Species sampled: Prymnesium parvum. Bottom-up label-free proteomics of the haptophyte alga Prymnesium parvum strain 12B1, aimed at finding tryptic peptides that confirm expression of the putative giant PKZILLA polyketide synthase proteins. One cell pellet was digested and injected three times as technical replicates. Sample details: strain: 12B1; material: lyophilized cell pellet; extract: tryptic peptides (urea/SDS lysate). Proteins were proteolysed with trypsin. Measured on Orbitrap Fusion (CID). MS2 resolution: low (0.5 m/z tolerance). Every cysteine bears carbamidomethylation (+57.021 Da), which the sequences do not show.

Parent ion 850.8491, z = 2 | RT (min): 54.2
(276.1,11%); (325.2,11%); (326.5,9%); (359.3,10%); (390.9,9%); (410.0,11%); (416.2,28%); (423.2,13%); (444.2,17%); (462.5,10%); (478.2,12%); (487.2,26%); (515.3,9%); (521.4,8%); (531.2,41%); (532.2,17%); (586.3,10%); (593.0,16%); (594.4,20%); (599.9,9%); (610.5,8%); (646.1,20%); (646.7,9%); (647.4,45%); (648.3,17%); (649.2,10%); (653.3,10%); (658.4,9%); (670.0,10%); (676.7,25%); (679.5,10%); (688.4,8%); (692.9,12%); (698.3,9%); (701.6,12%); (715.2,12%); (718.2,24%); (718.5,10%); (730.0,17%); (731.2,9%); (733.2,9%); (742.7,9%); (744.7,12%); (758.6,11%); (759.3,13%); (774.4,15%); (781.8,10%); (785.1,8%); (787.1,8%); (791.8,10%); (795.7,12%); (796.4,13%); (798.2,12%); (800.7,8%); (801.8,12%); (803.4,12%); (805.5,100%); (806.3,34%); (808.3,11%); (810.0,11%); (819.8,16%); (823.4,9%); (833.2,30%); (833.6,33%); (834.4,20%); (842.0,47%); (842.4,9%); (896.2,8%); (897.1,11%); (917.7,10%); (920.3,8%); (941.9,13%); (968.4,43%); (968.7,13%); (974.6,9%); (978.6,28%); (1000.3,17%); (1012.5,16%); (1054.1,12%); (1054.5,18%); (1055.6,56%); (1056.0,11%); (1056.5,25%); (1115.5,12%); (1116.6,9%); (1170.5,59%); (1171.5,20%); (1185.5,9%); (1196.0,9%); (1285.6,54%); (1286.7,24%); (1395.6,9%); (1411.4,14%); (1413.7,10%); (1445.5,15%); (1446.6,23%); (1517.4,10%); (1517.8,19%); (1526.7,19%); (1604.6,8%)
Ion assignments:
  359.3 y3+
  487.2 y5+
  647.4 y6+
  718.2 y7+
  805.5 y8+
  968.4 y9+
  1055.6 y10+
  1170.5 y11+
  1285.6 y12+
  1445.5 y13+
  531.2 b5+
  646.1 b6+
  733.2 b7+
  896.2 b8+
  1054.5 b10+
  1526.7 b15+
  715.2 b7-H2O+
  1395.6 b14-H2O+
  416.2 y4+ or b4+
  842.0 parent-H2O++
  532.2 b5+ isotope
  648.3 y6+ isotope
  806.3 y8+ isotope
  1171.5 y11+ isotope
  1286.7 y12+ isotope
Best match: PSACDDSYSACAGALR
ID confidence: 99%
Next best: none
Elemental formula: C67H105N21O27S2; Calculated monoisotopic mass: 1699.6930 Da; Error: -5.5 ppm; Share of listed intensity explained: 45%; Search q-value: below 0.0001; Observed mass: 1699.684 Da